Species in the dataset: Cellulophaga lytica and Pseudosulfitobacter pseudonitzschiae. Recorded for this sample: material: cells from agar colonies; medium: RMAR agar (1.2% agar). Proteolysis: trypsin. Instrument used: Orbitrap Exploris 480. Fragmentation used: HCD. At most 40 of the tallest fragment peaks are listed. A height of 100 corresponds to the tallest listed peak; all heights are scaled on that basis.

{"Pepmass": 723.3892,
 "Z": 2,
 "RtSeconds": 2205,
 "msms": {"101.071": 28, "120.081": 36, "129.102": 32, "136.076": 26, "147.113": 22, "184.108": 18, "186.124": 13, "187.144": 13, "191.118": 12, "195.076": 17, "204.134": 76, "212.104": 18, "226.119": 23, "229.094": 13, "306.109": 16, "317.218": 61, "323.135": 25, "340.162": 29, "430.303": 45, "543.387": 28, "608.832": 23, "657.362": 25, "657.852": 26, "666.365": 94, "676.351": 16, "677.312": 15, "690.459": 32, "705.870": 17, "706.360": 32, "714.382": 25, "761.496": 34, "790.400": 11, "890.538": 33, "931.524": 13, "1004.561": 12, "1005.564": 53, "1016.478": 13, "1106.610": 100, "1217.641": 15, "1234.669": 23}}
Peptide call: NPQTDEAFLLLGK (99%)
Formula: C65H104N16O21; Calculated monoisotopic mass: 1444.7562 Da; Protein: TPR domain protein (Celly_1384, F0RHU7); Protein positions: 115-127; Precursor neutral mass: 1444.764 Da
Interpreted peaks:
147.113: y1
204.134: y2
317.218: y3
430.303: y4
543.387: y5
690.459: y6
761.496: y7
890.538: y8
1005.564: y9
1106.610: y10
1234.669: y11
666.365: y12^2
212.104: b2
340.162: b3
1016.478: b9
129.102: y1-H2O
186.124: y2-H2O
1217.641: y11-NH3
608.832: y11-H2O^2
657.362: y12-H2O^2
657.852: y12-NH3^2
195.076: b2-NH3
323.135: b3-NH3
184.108: a2
714.382: precursor-H2O^2
226.119: internal PQ
101.071: imm(Q)
120.081: imm(F)